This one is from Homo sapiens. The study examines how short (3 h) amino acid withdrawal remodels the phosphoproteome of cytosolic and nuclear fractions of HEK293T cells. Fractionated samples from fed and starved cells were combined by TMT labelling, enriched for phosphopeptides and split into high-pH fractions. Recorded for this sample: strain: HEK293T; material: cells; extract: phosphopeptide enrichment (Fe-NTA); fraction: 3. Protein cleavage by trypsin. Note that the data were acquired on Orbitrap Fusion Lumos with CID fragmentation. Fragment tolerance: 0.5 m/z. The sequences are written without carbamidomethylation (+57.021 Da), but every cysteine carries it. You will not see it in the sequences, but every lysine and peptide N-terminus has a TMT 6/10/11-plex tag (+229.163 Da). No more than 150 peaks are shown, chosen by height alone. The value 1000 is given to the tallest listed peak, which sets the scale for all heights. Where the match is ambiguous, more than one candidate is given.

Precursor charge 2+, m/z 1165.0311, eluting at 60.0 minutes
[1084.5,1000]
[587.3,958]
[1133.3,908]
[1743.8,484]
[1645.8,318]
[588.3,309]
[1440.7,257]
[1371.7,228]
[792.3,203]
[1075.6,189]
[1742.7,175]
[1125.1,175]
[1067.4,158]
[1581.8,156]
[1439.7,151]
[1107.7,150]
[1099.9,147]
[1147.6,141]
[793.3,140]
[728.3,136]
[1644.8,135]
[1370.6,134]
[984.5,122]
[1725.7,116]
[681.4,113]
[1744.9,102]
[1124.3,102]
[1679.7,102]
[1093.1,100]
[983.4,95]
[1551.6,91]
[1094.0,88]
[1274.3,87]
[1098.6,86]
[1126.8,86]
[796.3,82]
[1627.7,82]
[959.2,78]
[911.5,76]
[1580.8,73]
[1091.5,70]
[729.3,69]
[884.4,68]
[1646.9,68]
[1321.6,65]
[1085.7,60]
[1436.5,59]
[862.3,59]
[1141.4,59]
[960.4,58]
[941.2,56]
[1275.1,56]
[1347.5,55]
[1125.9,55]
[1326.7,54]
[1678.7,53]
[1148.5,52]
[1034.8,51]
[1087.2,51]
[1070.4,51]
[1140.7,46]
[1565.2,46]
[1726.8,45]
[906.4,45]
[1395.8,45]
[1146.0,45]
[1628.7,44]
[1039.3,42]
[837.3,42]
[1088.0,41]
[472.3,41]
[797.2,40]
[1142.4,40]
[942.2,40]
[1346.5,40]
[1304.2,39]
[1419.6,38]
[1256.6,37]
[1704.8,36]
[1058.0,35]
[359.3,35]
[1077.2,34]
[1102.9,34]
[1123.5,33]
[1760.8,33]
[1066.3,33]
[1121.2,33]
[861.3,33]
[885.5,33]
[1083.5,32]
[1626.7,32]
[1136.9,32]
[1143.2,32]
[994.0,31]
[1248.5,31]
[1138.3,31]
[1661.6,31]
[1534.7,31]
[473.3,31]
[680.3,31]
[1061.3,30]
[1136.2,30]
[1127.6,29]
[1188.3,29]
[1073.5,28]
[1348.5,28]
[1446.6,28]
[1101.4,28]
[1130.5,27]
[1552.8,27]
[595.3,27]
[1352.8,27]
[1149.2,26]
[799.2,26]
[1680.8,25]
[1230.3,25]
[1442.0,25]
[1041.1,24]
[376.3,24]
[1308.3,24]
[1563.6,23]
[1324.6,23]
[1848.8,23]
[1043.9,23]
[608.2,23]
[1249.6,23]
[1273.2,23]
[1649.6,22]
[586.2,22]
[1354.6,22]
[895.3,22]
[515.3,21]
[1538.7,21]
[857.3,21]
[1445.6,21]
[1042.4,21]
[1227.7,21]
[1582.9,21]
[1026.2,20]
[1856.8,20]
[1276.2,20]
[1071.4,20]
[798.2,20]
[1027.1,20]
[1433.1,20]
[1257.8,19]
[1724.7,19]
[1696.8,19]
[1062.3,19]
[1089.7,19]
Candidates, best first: {"ELDPSLVSANDS(+79.97)PSGM(+15.99)QTR": 0.80, "ELDPSLVSANDSPS(+79.97)GM(+15.99)QTR": 0.10, "ELDPSLVSANDSPSGM(+15.99)QT(+79.97)R": 0.05}
Localization is not certain.
Observed mass: 2328.048 Da
Identified fragments, taking the likeliest candidate: 359.3 -> b1; 472.3 -> b2; 587.3 -> b3; 588.3 -> b3 isotope; 608.2 -> y5; 792.3 -> y7; 861.3 -> y8-H3PO4; 884.4 -> b6; 885.5 -> b6 isotope; 959.2 -> y8; 960.4 -> y8 isotope; 983.4 -> b7; 1123.5 -> b9-H2O; 1227.7 -> a10; 1248.5 -> y12-H3PO4; 1249.6 -> y12-H3PO4 isotope; 1346.5 -> y12; 1347.5 -> y13-H3PO4; 1348.5 -> y13-H3PO4 isotope; 1370.6 -> b11; 1439.7 -> b12-H3PO4; 1445.6 -> y13; 1627.7 -> y15-H2O; 1628.7 -> y15-H2O isotope; 1644.8 -> y16-H3PO4; 1645.8 -> y15; 1646.9 -> y15 isotope; 1680.8 -> b15-H3PO4; 1704.8 -> b14-NH3; 1724.7 -> y16-H2O; 1725.7 -> y16-NH3; 1726.8 -> y16-NH3 isotope; 1742.7 -> y16; 1760.8 -> b15-H2O